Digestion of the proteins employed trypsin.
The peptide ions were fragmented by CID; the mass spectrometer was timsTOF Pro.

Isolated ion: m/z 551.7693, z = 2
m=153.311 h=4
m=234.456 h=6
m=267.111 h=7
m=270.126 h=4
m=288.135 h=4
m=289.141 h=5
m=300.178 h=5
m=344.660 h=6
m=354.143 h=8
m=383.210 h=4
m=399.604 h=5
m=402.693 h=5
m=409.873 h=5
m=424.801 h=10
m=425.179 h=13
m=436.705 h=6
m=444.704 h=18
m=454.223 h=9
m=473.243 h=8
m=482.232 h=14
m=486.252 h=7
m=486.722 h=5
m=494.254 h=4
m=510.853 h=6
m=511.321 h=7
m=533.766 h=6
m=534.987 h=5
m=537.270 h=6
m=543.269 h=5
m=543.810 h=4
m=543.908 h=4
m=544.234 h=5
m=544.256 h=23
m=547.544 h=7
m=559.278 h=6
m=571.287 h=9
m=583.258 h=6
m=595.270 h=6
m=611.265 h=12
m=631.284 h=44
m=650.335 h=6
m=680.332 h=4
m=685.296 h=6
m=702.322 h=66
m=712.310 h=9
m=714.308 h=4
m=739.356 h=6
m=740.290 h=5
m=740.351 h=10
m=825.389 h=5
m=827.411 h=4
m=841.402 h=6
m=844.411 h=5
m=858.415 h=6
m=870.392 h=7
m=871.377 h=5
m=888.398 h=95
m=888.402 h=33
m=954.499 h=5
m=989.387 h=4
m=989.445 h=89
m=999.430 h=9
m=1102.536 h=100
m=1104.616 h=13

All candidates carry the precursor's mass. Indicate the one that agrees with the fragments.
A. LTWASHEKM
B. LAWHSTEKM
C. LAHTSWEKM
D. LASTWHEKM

Pick A, LTWASHEKM. b and y ions with a match: 8 for A, 3 for B, 2 for C and 4 for D.

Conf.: very strong
Annotated peaks:
1102.536 prec
989.445 y8
702.322 y6
631.284 y5
888.402 y7
544.256 y4
444.704 y7^2
482.232 internal SHEK
425.179 internal ASHE
870.392 y7-18
559.278 b5
685.296 y6-17
871.377 y7-17
825.389 b7
383.210 b3-18